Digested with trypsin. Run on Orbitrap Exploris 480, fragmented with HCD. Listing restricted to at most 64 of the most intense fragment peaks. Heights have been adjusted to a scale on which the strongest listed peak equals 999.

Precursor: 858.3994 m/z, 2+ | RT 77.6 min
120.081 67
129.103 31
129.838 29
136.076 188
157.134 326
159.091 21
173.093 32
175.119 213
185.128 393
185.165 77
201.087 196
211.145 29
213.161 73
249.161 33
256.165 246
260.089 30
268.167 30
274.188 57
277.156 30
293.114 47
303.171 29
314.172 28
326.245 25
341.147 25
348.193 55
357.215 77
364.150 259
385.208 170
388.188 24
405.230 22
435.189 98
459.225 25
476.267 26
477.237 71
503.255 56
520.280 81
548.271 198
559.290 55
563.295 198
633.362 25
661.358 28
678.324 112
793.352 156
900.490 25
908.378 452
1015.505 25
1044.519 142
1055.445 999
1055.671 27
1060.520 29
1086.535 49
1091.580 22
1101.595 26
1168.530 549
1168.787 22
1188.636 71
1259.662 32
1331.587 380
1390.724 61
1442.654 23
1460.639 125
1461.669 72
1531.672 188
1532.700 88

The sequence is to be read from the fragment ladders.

Charge 2+ and m/z 858.3994 put the neutral mass of the precursor at 1714.784 Da.

For the y series, read from the C-terminus and start from water plus a proton (19.018):
y1 175.119: +156.101 = R
y2 274.188: +99.069 = V
y3 405.230: +131.042 = M
y4 476.267: +71.037 = A
y5 563.295: +87.028 = S
y6 678.324: +115.029 = D
y7 793.352: +115.028 = D
y8 908.378: +115.026 = D
y9 1055.445: +147.067 = F
y10 1168.530: +113.085 = L/I
y11 1331.587: +163.057 = Y
y12 1460.639: +129.052 = E
y13 1531.672: +71.033 = A
Beyond the last y ion, up to the whole peptide (MH+): 184.12 = a gap that could be A + L/I

With a proton (1.007) as the starting point, the b ladder from the N-terminus reads:
b2 185.128: +184.121 = a gap that could be A + L/I
b3 256.165: +71.037 = A
b4 385.208: +129.043 = E
b5 548.271: +163.063 = Y
b6 661.358: +113.087 = L/I

So far the sequence reads [gap 184.121]AEYLFDDDSAMVR, with masses in place of the unread parts. Any L could be I.

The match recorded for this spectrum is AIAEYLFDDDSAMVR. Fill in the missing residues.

184.121: AI, 184.121 by calculation
The whole peptide comes to 1714.787 Da, against 1714.784 measured.

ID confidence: 99%
Explained peaks: 120.08: imm. F | 136.08: imm. Y | 157.13: a2 | 173.09: internal AE-28 | 175.12: y1 | 185.13: b2 | 201.09: internal AE | 249.16: internal YL-28 | 256.17: b3 | 274.19: y2 | 277.16: internal YL | 293.11: internal EY | 314.17: internal IAE | 357.22: a4 | 364.15: internal AEY | 385.21: b4 | 405.23: y3 | 476.27: y4 | 477.24: internal IAEY | 520.28: a5 | 548.27: b5 | 563.30: y5 | 633.36: a6 | 661.36: b6 | 678.32: y6 | 793.35: y7 | 908.38: y8 | 1055.45: y9 | 1168.53: y10 | 1331.59: y11 | 1460.64: y12 | 1531.67: y13